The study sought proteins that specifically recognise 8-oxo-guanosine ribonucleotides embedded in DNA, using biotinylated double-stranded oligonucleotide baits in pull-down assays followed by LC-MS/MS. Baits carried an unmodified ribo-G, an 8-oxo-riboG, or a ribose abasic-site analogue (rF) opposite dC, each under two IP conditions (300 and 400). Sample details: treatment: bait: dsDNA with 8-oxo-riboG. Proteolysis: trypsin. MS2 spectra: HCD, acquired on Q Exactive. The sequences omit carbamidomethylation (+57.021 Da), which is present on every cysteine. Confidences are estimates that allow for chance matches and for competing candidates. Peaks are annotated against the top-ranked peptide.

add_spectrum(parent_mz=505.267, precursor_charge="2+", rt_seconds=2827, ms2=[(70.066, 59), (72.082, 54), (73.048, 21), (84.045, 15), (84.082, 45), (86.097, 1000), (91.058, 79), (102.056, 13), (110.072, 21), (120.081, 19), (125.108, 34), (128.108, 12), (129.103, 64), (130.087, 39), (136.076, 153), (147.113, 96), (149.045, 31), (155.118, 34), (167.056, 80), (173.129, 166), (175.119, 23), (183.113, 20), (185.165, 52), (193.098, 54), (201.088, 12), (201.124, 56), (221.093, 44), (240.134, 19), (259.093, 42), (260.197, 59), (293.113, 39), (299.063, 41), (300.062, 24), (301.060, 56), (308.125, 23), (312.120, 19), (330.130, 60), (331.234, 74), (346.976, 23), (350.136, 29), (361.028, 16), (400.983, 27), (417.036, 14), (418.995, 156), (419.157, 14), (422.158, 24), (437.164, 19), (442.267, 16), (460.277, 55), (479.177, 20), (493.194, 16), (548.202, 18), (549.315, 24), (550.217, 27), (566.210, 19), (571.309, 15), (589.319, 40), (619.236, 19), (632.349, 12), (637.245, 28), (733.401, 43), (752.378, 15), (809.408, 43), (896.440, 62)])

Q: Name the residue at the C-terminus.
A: Residue: lysine (K).

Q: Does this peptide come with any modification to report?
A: No, nothing to report.

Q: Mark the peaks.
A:
- 147.113: y1 +K
- 260.197: y2 +L
- 331.234: y3 +A
- 460.277: y4 +E
- 589.319: y5 +E
- 752.378: y6 +Y
- 809.408: y7 +G
- 896.440: y8 +S
- 201.124: b2 +LS
- 129.103: y1-H2O
- 130.087: y1-NH3
- 442.267: y4-H2O
- 571.309: y5-H2O
- 183.113: b2-H2O
- 240.134: b3-H2O
- 173.129: a2
- 193.098: internal GY-CO
- 201.088: internal EA
- 221.093: internal GY
- 259.093: internal EE
- 293.113: internal YE
- 308.125: internal SGY
- 312.120: internal EEA-H2O
- 330.130: internal EEA
- 350.136: internal GYE
- 422.158: internal YEE
- 437.164: internal SGYE
- 479.177: internal GYEE
- 493.194: internal YEEA
- 84.045: imm. E-H2O
- 84.082: imm. K-NH3
- 86.097: imm. L/I
- 102.056: imm. E
- 136.076: imm. Y

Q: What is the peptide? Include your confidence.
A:
1) LSGYEEALK 99%

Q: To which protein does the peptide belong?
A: Cytoskeleton-associated protein 5 (CKAP5, Q14008), residues 25 to 33.

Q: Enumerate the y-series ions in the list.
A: y1, y2, y3, y4, y5, y6, y7 and y8.

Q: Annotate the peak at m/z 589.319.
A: Ion y5 is the peak at m/z 589.319: the last 5 residues (EEALK), charge 1+.

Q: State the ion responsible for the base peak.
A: Peak at m/z 86.097, assigned imm. L/I: the immonium ion of leucine or isoleucine.